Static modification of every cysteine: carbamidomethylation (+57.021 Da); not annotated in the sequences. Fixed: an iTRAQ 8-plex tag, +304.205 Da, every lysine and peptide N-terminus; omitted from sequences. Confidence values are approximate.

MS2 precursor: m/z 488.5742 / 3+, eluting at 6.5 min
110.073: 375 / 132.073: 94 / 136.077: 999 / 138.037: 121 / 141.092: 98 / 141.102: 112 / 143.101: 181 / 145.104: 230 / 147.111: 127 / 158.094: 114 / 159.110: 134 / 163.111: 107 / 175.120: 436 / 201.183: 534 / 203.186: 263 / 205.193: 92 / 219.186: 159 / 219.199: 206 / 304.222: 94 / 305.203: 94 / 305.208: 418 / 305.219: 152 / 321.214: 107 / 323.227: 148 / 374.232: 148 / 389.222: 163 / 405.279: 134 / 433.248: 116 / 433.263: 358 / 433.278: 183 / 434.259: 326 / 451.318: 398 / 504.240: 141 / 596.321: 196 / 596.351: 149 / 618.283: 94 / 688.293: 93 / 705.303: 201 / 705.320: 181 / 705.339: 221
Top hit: QYYSNDVDR
Reliability: 0.90
Alternative assignments: none
Modified residues: only the fixed ones; Molecular formula: C56[13C]7H94N17[15N]O22; Error: +0.8 ppm; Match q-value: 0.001; Protein: 2-oxoglutarate dehydrogenase, mitochondrial (Ahy_A04g017206, A0A445DAD3); Taxon: Arachis hypogaea; Measured neutral mass: 1462.701 Da; Order taken from the database: V7-D8
Fragment ions:
110.073: 375 none / 132.073: 94 none / 136.077: 999 immonium Y / 138.037: 121 none / 141.092: 98 none / 141.102: 112 none / 143.101: 181 none / 145.104: 230 none / 147.111: 127 none / 158.094: 114 y(1)-NH3 / 159.110: 134 none / 163.111: 107 none / 175.120: 436 y(1) / 201.183: 534 none / 203.186: 263 none / 205.193: 92 none / 219.186: 159 none / 219.199: 206 none / 304.222: 94 none / 305.203: 94 none / 305.208: 418 none / 305.219: 152 none / 321.214: 107 none / 323.227: 148 none / 374.232: 148 none / 389.222: 163 y(3) / 405.279: 134 a(1) / 433.248: 116 none / 433.263: 358 none / 433.278: 183 b(1) / 434.259: 326 none / 451.318: 398 none / 504.240: 141 y(4) / 596.321: 196 none / 596.351: 149 none / 618.283: 94 y(5) / 688.293: 93 y(6)-NH3 / 705.303: 201 none / 705.320: 181 y(6) / 705.339: 221 none

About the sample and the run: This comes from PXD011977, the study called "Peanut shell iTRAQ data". The biological material was derived from Arachis hypogaea. Recorded for this sample: run type: fraction series; material: shell; extract: high-pH reversed-phase peptide fraction; itraq channels: mixed treatment conditions. Protease: trypsin. Which instrument? TripleTOF 5600.